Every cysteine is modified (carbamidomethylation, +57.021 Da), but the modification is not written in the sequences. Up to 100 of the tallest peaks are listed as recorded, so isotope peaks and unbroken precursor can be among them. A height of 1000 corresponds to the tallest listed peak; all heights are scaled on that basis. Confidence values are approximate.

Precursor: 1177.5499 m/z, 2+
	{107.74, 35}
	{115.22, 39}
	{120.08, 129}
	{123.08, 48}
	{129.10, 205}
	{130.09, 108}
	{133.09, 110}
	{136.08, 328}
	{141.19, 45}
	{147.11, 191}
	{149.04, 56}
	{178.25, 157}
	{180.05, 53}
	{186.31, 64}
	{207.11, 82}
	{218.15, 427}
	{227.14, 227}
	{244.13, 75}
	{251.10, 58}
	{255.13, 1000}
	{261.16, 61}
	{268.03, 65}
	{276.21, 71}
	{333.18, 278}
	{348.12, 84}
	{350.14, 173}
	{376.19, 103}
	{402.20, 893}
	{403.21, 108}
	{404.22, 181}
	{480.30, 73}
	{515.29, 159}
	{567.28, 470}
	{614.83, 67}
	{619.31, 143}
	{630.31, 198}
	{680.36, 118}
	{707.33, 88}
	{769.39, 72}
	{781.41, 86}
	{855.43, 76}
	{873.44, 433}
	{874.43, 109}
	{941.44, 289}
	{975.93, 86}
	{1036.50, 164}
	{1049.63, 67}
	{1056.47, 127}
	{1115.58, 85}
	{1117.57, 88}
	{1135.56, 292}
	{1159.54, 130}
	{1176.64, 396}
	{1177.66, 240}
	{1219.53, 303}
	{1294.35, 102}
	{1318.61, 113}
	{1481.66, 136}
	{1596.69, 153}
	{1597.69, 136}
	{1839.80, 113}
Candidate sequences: {"[Delta:H(2)C(2)]-LDFLDKDYVYDCTIYADAK": "fairly confident, 90%"}
Calculated monoisotopic mass: 2353.0824 Da
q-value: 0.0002
Neutral mass: 2353.085 Da
Stretches of unproven order: L1-D2
Ion assignments: 255.13: b2, 402.20: b3, 567.28: y5, 873.44: b7, 218.15: y2, 136.08: Imm-Y, 1219.53: y10, 1135.56: b9, 941.44: y8, 333.18: y3, 227.14: a2, 129.10: y1-H2O, 630.31: b5, 147.11: y1, 404.22: y4, 350.14: internal YAD, 1036.50: b8, 515.29: b4, 1596.69: y13, 1597.69: y13 isotope, 1481.66: y12, 120.08: Imm-F, 1056.47: y9, 680.36: y6, 1318.61: y11, 1839.80: y15, 874.43: b7 isotope, 403.21: b3 isotope, 130.09: y1-NH3, 376.19: internal DFL, 1117.57: b9-H2O, 707.33: b11++, 781.41: y7, 244.13: internal DK, 261.16: internal FL

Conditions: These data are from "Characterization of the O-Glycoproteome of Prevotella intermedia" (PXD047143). Sampled organism(s): Prevotella intermedia ATCC 25611 = DSM 20706. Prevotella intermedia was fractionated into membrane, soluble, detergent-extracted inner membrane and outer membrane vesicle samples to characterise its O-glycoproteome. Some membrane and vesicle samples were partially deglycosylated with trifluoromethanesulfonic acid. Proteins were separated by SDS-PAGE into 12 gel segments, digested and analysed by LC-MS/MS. Sample conditions: strain: ATCC 25611. Digested with trypsin. Acquisition instrument: Orbitrap Fusion Lumos.